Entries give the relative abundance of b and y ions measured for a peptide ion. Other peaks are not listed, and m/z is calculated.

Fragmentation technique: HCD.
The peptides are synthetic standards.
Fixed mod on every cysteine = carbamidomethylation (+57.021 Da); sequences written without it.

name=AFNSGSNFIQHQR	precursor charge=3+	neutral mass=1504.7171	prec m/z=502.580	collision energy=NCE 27
#m/z,RA,assignment
644.313,999,y11^2
587.292,480,y10^2
543.776,260,y9^2
219.113,180,b2
568.295,150,y4
440.236,100,y3
681.379,100,y5
515.265,70,y8^2
717.847,60,y12^2
303.178,50,y2
828.448,50,y6
942.490,40,y7
175.119,30,y1
333.156,30,b3
471.749,30,y7^2
1086.544,30,y9
414.727,20,y6^2
1029.522,20,y8
420.188,10,b4

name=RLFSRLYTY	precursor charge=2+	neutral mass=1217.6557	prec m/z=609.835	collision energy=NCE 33
#m/z,RA,assignment
283.129,999,y2
330.701,764,b5^2
182.081,705,y1
1062.562,646,y8
949.478,588,y7
519.298,529,b8^2
468.774,353,b7^2
387.243,176,b6^2
504.293,176,b4
802.409,176,y6
270.192,118,b2
417.261,118,b3

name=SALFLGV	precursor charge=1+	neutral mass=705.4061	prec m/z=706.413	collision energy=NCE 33
#m/z,RA,assignment
272.160,999,b3
419.229,380,b4
159.076,120,b2
288.192,70,y3
532.313,50,b5
175.108,40,y2
435.260,40,y4

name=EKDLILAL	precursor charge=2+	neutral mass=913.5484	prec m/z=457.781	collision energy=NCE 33
#m/z,RA,assignment
132.102,999,y1
203.139,749,y2
599.340,310,b5
486.256,180,b4
712.424,140,b6
258.145,130,b2
373.172,130,b3
783.461,80,b7
316.223,30,y3

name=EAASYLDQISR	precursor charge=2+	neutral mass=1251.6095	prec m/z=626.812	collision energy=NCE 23
#m/z,RA,assignment
731.405,999,y6
618.321,929,y5
894.468,569,y7
981.500,539,y8
1052.537,340,y9
262.151,270,y2
201.087,200,b2
503.294,170,y4
526.772,170,y9^2
272.124,140,b3
375.235,130,y3
447.738,110,y7^2
491.254,110,y8^2
359.156,100,b4
175.119,70,y1
522.219,70,b5
635.304,70,b6
562.291,40,y10^2
991.473,40,b9
750.330,20,b7
878.389,20,b8
366.206,10,y6^2
1123.574,10,y10